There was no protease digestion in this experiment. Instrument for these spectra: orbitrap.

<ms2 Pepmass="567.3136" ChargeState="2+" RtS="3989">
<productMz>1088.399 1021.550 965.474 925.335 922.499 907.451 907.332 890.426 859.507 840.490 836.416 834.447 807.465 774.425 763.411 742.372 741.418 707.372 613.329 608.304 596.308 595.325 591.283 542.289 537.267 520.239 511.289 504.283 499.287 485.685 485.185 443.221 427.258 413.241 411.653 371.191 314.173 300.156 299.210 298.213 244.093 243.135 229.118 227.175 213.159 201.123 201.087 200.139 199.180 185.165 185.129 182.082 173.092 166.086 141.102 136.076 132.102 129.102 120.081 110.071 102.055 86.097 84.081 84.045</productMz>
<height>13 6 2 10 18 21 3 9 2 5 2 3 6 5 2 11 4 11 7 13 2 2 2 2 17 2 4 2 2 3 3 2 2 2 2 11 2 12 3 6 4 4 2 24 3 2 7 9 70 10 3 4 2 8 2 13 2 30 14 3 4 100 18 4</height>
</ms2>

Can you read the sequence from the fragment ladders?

Taking the precursor at m/z 567.3136 with its charge of 2+, we get a neutral mass of 1132.613 Da.

y series read C-terminus first; origin at water plus a proton (19.018):
y1 166.086: +147.068 = F
y? 537.267: +371.181 = a gap (residues unknown)
y? 608.304: +71.037 = A
y? 707.372: +99.068 = V
y? 836.416: +129.044 = E
y? 907.451: +71.035 = A
Intact peptide (MH+) less the final y ion: 226.17 = a gap consistent with L/I + L/I

b fragments, read from the N-terminus, starting with one proton (1.007):
b2 227.175: +226.168 = a gap consistent with L/I + L/I
b3 298.213: +71.038 = A
b4 427.258: +129.045 = E

Reading, N- to C-terminus: <226.168>AEVA<371.181>F (unresolved stretches are given as masses).

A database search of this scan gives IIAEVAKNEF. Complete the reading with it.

The gap of 226.168 is II, calculated 226.168.
The gap of 371.181 is KNE, calculated 371.180.
The whole peptide comes to 1132.613 Da, against 1132.613 measured.

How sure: 0.99
Peak assignments: 84.045 Imm-E-H2O, 84.081 Imm-K-NH3, 86.097 Imm-L/I, 102.055 Imm-E, 120.081 Imm-F, 166.086 y1, 173.092 internal AE-CO, 185.129 internal IA, 199.180 a2, 200.139 internal AK, 201.087 internal AE, 201.123 internal EV-CO, 227.175 b2, 229.118 internal EV, 244.093 internal NE, 298.213 b3, 299.210 internal VAK, 300.156 internal AEV, 314.173 internal IAE, 371.191 internal AEVA, 413.241 internal IAEV, 427.258 b4, 443.221 internal AKNE, 520.239 y4-NH3, 537.267 y4, 591.283 y5-NH3, 608.304 y5, 707.372 y6, 836.416 y7, 890.426 y8-NH3, 907.451 y8